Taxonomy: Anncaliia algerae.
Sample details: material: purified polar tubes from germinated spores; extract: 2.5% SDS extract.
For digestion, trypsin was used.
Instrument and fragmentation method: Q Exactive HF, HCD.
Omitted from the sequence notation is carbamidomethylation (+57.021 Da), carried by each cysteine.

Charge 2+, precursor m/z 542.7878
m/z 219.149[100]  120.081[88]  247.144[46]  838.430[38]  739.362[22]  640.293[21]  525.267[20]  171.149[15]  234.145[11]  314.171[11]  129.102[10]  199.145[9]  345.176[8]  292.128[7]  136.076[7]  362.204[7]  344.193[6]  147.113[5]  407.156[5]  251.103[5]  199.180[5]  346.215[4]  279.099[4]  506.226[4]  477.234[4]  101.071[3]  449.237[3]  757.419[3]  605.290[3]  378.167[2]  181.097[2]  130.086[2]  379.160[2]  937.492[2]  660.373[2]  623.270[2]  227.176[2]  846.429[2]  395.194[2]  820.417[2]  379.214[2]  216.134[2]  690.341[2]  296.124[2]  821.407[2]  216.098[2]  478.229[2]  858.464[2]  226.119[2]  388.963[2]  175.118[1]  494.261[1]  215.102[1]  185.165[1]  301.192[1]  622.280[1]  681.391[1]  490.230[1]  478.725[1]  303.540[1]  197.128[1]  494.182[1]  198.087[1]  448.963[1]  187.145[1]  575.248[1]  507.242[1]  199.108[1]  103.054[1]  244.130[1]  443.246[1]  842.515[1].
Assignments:
imm Q: 101.071
imm F: 120.081
y1-H2O: 129.102
y1-NH3: 130.086
imm Y: 136.076
y1: 147.113
int(VV-CO): 171.149
int(QS-H2O): 198.087
int(VV): 199.145
int(VD): 215.102
int(QS): 216.098
y2-H2O: 216.134
a2: 219.149
y2: 234.145
b2: 247.144
int(DY-CO): 251.103
int(DY): 279.099
int(YQ): 292.128
int(VVD): 314.171
y3-H2O: 344.193
y3-NH3: 345.176
b3: 346.215
y3: 362.204
int(VDY): 378.167
int(YQS): 379.160
int(DYQ): 407.156
int(VVDY): 477.234
int(VDYQ): 506.226
y4: 525.267
y5-H2O: 622.280
y5-NH3: 623.270
y5: 640.293
y6: 739.362
y7-H2O: 820.417
y7-NH3: 821.407
y7: 838.430
y8: 937.492
Assignment: FVVVDYQSK (almost certain, 99%)
PTMs: none
Formula: C51H77N11O15
Precursor mass error: +0.9 ppm
Matched intensity: 89%
Bond coverage: 8 of 8
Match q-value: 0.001
Protein's organism: Anncaliia algerae
Precursor neutral mass: 1083.561 Da